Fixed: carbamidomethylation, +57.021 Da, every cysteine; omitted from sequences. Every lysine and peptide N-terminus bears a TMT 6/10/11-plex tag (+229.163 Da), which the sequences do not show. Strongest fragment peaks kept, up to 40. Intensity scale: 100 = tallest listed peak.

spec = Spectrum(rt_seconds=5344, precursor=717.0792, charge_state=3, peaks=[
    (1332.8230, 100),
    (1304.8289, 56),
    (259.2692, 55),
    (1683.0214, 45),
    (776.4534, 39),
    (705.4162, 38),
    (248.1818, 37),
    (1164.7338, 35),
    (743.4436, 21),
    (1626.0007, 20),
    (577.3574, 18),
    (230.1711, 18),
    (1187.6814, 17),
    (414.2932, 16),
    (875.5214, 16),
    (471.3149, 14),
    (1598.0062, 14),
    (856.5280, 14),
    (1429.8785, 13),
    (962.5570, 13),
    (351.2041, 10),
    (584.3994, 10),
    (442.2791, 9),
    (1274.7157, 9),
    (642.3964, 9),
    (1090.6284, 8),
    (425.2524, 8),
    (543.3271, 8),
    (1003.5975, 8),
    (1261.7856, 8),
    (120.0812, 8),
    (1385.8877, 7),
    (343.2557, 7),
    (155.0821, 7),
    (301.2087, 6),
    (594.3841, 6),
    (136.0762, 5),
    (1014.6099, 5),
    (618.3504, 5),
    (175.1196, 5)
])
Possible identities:
  AIYQAVSPSFLTVTPGIR 99%
Calculated monoisotopic mass: 2148.2146 Da
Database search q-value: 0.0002
Protein's organism: Bacillus subtilis
Precursor neutral mass: 2148.216 Da
Peak labels: 175.1196 -> y1; 442.2791 -> y4; 543.3271 -> y5; 642.3964 -> y6; 743.4436 -> y7; 856.5280 -> y8; 1003.5975 -> y9; 1090.6284 -> y10; 1187.6814 -> y11; 1274.7157 -> y12; 301.2087 -> b1; 414.2932 -> b2; 577.3574 -> b3; 705.4162 -> b4; 776.4534 -> b5; 875.5214 -> b6; 962.5570 -> b7; 425.2524 -> y4-NH3; 120.0812 -> F immonium; 136.0762 -> Y immonium; 230.1711 -> whole tag

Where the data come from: Sample: Bacillus subtilis PY79. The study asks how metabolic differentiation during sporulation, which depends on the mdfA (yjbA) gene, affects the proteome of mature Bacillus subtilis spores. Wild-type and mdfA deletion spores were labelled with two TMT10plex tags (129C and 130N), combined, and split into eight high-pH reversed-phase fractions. Conditions of this sample: strain: PY79; material: mature spores; extract: high pH reversed-phase peptide fraction; fraction: 8. The proteins were cleaved with trypsin. The mass spectrometer used for acquisition was Orbitrap Fusion.